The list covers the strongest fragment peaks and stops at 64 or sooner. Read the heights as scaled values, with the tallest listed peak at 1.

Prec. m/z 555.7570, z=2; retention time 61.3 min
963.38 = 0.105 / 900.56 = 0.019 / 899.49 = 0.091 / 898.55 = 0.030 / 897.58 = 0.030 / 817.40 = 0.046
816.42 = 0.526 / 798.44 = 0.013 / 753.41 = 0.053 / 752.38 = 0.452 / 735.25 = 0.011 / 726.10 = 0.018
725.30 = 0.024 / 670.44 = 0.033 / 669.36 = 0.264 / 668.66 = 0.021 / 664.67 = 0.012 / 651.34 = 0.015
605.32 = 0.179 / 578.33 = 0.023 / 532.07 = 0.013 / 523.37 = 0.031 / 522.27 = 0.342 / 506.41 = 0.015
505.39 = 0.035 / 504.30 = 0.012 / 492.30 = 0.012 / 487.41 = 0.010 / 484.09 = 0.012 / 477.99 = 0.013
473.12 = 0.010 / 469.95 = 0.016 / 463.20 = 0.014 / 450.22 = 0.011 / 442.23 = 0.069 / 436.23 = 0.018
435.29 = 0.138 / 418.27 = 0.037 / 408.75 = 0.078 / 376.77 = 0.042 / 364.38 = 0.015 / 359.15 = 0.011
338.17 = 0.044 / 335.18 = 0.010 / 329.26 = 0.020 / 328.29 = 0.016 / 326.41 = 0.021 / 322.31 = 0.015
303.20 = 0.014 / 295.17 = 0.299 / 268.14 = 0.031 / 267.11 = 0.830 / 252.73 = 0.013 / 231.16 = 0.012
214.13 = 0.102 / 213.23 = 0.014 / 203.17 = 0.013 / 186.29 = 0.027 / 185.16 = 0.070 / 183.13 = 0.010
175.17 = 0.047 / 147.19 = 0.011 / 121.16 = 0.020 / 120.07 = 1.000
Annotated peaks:
175.17  y1 +R
338.17  y2 +Y
435.29  y3 +P
522.27  y4 +S
669.36  y5 +M(+15.99)
816.42  y6 +F
408.75  y6(2+)
963.38  y7 +F
295.17  b2 +FF
442.23  b3 +F
418.27  y3-NH3
505.39  y4-NH3
267.11  a2
436.23  y3+i
506.41  y4-NH3+i
523.37  y4+i
670.44  y5+i
817.40  y6+i
Top hit: FFFM(+15.99)SPYR (firm)
Modified residues: oxidation on M4
Chemical formula: C55H71N11O12S
Precursor mass error: -0.9 ppm
Bonds covered: 7 of 7
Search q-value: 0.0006
Residues whose order the peaks leave open: none

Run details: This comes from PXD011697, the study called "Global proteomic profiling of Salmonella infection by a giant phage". Recorded for this sample: organism: Salmonella enterica serovar Typhimurium; material: cells; medium: M9CA medium with glucose. Proteins were digested with trypsin. Note that the instrument was Orbitrap Fusion Lumos. MS2 resolution: low (0.5 m/z tolerance).